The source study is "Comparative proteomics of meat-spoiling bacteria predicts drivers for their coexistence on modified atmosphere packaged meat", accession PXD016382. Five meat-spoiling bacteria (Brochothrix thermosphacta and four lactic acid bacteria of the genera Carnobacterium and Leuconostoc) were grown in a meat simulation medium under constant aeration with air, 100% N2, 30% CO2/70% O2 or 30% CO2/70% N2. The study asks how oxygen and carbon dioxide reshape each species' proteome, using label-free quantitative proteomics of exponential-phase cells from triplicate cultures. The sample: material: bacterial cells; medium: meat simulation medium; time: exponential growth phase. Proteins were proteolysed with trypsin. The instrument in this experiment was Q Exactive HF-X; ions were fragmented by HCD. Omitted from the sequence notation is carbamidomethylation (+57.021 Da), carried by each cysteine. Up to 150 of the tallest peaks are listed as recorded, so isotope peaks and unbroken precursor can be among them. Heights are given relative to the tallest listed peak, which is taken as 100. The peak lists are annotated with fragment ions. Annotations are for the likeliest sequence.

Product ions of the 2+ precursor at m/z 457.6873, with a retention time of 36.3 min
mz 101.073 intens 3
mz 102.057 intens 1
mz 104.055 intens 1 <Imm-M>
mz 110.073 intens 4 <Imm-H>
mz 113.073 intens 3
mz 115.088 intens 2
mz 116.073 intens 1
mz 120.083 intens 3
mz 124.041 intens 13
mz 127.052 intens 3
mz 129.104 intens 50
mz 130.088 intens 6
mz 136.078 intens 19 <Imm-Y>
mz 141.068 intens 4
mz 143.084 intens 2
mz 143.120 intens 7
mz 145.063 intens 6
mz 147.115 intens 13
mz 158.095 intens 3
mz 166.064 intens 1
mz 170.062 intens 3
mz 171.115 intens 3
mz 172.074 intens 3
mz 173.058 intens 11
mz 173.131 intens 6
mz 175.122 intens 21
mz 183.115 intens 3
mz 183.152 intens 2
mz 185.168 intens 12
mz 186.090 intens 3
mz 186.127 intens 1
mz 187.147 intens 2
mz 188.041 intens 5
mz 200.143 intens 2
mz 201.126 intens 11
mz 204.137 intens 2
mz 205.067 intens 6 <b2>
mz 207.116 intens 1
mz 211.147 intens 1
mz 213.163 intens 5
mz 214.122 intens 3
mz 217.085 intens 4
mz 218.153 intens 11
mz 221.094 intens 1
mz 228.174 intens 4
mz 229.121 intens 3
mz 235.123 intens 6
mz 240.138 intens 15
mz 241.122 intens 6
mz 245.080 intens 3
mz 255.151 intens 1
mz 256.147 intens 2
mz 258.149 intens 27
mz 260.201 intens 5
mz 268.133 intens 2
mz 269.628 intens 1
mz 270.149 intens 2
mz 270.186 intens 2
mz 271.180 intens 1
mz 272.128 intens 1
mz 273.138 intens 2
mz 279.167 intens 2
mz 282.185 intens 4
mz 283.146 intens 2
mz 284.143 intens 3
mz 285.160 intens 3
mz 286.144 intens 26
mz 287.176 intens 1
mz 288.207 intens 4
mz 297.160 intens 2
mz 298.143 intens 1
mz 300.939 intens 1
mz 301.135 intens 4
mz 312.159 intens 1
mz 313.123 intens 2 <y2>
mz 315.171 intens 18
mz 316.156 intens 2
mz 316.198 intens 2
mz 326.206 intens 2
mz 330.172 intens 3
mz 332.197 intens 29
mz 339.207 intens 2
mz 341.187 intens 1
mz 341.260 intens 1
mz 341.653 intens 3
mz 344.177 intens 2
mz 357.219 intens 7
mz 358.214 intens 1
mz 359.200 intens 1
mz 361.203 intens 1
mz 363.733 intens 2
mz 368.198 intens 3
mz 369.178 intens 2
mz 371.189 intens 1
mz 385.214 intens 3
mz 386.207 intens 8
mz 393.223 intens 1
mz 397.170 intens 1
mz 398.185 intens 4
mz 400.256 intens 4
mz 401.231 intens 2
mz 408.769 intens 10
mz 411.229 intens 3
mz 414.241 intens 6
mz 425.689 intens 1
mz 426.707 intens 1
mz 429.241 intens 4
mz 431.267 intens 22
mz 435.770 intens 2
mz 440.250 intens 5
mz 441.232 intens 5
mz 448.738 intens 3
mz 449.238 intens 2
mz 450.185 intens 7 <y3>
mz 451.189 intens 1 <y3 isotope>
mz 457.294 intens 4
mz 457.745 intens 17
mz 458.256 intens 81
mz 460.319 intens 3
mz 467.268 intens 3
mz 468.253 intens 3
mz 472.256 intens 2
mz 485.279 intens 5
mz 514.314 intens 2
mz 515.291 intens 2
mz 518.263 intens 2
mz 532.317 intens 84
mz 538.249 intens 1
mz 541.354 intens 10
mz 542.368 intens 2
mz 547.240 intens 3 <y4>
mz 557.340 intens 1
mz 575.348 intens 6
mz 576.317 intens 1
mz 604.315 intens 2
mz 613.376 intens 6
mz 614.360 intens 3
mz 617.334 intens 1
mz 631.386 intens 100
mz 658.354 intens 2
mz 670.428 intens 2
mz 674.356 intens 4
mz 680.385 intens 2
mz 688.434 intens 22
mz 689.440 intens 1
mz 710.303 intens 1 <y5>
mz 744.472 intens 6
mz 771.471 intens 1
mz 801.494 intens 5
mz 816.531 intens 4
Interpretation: GM[Oxidation]YPHYM
Estimated confidence: 35%
Observed mass: 913.360 Da